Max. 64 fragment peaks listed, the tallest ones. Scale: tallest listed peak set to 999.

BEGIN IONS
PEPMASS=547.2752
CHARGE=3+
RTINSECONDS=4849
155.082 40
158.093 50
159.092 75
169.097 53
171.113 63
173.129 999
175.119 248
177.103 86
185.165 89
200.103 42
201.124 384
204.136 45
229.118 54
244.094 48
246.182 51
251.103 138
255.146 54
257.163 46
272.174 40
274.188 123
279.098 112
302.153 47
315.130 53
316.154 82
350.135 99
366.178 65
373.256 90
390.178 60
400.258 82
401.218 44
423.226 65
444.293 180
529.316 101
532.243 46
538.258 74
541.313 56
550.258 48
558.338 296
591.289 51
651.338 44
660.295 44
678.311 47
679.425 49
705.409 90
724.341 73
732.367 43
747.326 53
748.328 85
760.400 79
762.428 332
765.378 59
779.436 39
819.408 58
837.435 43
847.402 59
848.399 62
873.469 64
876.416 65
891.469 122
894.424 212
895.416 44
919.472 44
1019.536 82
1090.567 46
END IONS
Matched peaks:
* 175.119 = y1
* 274.188 = y2
* 373.256 = y3
* 444.293 = y4
* 558.338 = y5
* 705.409 = y6
* 762.428 = y7
* 891.469 = y8
* 1019.536 = y10
* 1090.567 = y11
* 201.124 = b2
* 316.154 = b3
* 550.258 = b5
* 678.311 = b7
* 158.093 = y1-NH3
* 257.163 = y2-NH3
* 541.313 = y5-NH3
* 532.243 = b5-H2O
* 660.295 = b7-H2O
* 173.129 = a2
* 171.113 = internal AV
* 200.103 = internal AAG
* 251.103 = internal DY-CO
* 279.098 = internal DY
* 315.130 = internal GAEG
* 350.135 = internal DYA
* 390.178 = internal GFNA
Possible sequences: {"TVDYAAGAEGFNAVVR": 0.99}
PTMs: none
Calculated mass: 1638.8002 Da
Mass error: +2.2 ppm
Intensity explained: 63%
Backbone bonds with an ion: 13 of 15
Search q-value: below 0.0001
Measured neutral mass: 1638.804 Da
Residues whose order the peaks leave open: T1-V2, Y4-A5

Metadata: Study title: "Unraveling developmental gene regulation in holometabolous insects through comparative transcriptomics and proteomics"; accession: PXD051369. Species: Bombyx mori. Conditions of this sample: material: whole animal; time: pupa, day 3 post-pupation; stage: pupa. Protease: trypsin. Setup: Orbitrap Exploris 480, HCD.